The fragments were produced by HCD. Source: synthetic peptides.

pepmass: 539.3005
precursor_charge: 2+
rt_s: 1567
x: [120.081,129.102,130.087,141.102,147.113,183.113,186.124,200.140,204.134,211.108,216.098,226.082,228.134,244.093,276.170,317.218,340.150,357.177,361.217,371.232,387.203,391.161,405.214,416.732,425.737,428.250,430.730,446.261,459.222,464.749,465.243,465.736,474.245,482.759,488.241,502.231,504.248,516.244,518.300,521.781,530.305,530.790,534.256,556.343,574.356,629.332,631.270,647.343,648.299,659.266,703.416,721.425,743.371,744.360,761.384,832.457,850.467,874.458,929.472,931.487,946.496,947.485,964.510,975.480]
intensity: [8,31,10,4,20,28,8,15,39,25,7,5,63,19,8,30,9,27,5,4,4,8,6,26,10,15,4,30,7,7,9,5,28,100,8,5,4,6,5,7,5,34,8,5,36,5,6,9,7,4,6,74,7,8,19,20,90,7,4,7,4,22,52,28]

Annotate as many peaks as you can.
y1 +K 147.113
y2 +G 204.134
y3 +L 317.218
y4 +E 446.261
y5 +K 574.356
y6 +F 721.425
y6²⁺ 361.217
y7 +E 850.467
y7²⁺ 425.737
y8 +N 964.510
y8²⁺ 482.759
b2 +LN 228.134
b3 +E 357.177
b4 +F 504.248
b6 +KE 761.384
b8 +LG 931.487
y1-H2O 129.102
y1-NH3 130.087
y2-H2O 186.124
y4-H2O 428.250
y5-H2O 556.343
y6-H2O 703.416
y7-H2O 832.457
y7-H2O²⁺ 416.732
y8-H2O 946.496
y8-NH3 947.485
y8-NH3²⁺ 474.245
b2-NH3 211.108
b3-NH3 340.150
b6-H2O 743.371
b6-NH3 744.360
a2 200.140
precursor-NH3²⁺ 530.790
NE-CO internal 216.098
NE-H2O internal 226.082
NE internal 244.093
FK internal 276.170
KEL internal 371.232
EFK-H2O internal 387.203
NEF internal 391.161
EFK internal 405.214
FKEL internal 518.300
EFKE internal 534.256
Imm-F 120.081

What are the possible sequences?
LNEFKELGK (confident)

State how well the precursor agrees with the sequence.
The calculated value is m/z 539.3006, and the resulting error is -0.2 ppm.